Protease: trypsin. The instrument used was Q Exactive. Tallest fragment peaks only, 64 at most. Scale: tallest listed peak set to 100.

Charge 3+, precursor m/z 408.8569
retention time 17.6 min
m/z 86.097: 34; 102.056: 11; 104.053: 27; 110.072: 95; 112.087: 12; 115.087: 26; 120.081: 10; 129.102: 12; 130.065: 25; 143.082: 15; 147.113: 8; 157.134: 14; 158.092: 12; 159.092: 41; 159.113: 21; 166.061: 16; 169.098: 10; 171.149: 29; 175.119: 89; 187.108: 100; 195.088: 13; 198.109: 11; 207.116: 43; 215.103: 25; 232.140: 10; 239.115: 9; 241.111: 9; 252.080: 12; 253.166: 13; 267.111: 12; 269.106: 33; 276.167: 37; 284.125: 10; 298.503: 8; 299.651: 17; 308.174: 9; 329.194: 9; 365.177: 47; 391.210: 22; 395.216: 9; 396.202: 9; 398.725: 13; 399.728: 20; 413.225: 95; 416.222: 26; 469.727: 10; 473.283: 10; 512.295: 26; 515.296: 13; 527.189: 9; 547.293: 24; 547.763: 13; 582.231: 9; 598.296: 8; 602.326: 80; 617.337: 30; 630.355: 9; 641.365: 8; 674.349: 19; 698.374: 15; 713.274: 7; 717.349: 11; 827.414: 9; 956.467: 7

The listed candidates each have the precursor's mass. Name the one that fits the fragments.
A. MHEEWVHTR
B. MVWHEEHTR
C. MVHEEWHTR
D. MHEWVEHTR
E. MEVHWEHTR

Option A.

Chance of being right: 0.99
Fragment annotation:
102.06: imm(E)
104.05: imm(M)
110.07: imm(H)
112.09: imm(R-NH3)
158.09: y1-NH3
159.09: imm(W)
175.12: y1
198.11: y3-H2O++
207.12: y3++
239.12: HT internal
241.11: a2
267.11: HE internal
269.11: b2
276.17: y2
365.18: y8+++
395.22: y3-H2O
396.20: y3-NH3
413.23: y3
469.73: y7-H2O++
512.30: y4
527.19: b4
582.23: HEEW internal
698.37: y5
713.27: b5
827.41: y6
956.47: y7